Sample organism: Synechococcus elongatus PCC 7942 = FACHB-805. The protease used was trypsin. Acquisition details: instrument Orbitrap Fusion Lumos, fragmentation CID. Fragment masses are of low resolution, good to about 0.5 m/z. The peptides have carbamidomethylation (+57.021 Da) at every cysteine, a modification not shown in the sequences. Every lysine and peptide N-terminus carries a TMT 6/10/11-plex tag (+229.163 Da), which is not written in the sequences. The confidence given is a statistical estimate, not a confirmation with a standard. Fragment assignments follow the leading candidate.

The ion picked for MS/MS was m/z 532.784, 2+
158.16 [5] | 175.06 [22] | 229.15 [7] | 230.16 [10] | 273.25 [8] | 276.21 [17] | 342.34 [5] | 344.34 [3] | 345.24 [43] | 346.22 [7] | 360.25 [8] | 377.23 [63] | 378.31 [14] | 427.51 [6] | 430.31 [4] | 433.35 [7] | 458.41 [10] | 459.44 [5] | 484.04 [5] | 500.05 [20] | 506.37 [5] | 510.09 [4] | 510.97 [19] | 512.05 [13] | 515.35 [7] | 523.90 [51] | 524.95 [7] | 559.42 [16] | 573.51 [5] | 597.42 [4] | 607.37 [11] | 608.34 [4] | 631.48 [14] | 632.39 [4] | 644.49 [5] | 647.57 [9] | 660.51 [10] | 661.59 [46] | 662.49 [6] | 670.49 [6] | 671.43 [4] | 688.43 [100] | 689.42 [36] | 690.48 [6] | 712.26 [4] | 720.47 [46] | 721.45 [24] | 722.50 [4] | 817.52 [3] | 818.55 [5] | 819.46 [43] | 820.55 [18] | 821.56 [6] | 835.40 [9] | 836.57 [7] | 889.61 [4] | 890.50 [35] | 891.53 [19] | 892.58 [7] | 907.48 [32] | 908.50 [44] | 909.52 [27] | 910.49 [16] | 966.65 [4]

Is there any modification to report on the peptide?
No.

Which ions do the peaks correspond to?
175.06,y1 +R
377.23,y3 +MA
506.37,y4 +E
607.37,y5 +T
720.47,y6 +L
345.24,b1 +D
458.41,b2 +L
559.42,b3 +T
688.43,b4 +E
819.46,b5 +M
890.50,b6 +A
158.16,y1-NH3
229.15,y2-NH3
360.25,y3-NH3
670.49,b4-H2O
430.31,a2
523.90,prec-H2O^2
378.31,y3+i
608.34,y5+i
689.42,b4+i
721.45,y6+i
820.55,b5+i
891.53,b6+i

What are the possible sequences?
DLTEMAR
Conf.: very high

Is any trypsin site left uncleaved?
Count: 0.

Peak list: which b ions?
b1, b2, b3, b4, b5 and b6.